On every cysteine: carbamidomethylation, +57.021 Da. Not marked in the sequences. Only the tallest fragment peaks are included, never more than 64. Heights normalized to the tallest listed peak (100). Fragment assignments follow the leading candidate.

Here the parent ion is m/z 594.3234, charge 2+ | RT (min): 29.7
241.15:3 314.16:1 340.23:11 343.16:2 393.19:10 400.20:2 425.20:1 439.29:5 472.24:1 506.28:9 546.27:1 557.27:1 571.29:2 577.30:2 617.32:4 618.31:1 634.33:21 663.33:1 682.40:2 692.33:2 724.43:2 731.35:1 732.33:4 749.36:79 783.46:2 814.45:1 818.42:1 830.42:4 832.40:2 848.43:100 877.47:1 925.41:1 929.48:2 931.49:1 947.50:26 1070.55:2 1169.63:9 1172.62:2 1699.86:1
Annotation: 848.43 y_7 | 749.36 y_6 | 947.50 y_8 | 634.33 y_5 | 340.23 b_3 | 393.19 y_3 | 506.28 y_4 | 439.29 b_4 | 732.33 y_6-NH3 | 830.42 y_7-H2O | 241.15 b_2 | 929.48 y_8-H2O | 731.35 y_6-H2O
Peptide candidates:
1. [Formyl]-VLVVDQLSMR (very likely)
PTMs: formylation on the N-terminus
Calculated monoisotopic mass: 1186.6380 Da
Bond coverage: 6 of 9
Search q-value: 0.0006
Taxon: Mus musculus
Measured neutral mass: 1186.632 Da
Residues the ladder does not order: V1-L2, S8-R10

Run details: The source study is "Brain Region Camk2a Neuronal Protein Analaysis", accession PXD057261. The sample is from Mus musculus. The sample: extract: BONCAT-labelled protein enrichment (DBCO beads). The protease used was trypsin. The spectra were recorded on timsTOF Pro.